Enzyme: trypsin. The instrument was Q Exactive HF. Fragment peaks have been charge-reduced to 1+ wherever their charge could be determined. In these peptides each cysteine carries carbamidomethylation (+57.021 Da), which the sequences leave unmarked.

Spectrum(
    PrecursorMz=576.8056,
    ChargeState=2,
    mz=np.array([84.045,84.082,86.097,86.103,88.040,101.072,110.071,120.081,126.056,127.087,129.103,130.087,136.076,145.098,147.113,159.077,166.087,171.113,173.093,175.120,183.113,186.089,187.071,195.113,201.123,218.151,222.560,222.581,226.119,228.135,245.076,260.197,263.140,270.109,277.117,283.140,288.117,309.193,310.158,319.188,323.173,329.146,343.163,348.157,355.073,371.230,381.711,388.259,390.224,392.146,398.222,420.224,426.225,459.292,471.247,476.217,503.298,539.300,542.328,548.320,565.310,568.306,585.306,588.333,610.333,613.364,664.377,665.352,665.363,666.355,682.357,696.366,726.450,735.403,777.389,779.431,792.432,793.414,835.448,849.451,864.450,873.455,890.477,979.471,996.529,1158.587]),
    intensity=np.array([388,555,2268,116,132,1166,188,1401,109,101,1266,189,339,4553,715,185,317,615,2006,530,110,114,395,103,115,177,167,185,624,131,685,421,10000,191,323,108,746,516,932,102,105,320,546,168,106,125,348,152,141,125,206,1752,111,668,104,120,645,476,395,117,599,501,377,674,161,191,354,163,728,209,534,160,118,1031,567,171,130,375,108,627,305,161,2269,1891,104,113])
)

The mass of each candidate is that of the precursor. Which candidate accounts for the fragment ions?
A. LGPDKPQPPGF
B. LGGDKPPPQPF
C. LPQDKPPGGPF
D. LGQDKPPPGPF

Select B (LGGDKPPPQPF).

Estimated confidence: high, 99%
Fragment assignments: {"y(2)+": 263.140, "b(9)+": 890.477, "immonium L/I": 86.097, "int(PPPQ)": 420.224, "immonium F": 120.081, "immonium Q": 101.072, "b(7)+": 665.363, "b(2)+": 171.113, "immonium K-NH3": 84.082, "b(4)+": 343.163, "y(6)+": 682.357, "b(6)+": 568.306, "immonium Q-NH3": 84.045, "y(5)+": 585.306, "b(8)++": 381.711, "y(1)+": 166.087, "b(9)-NH3+": 873.455, "immonium D": 88.040, "b(3)+": 228.135, "int(PPQ)": 323.173}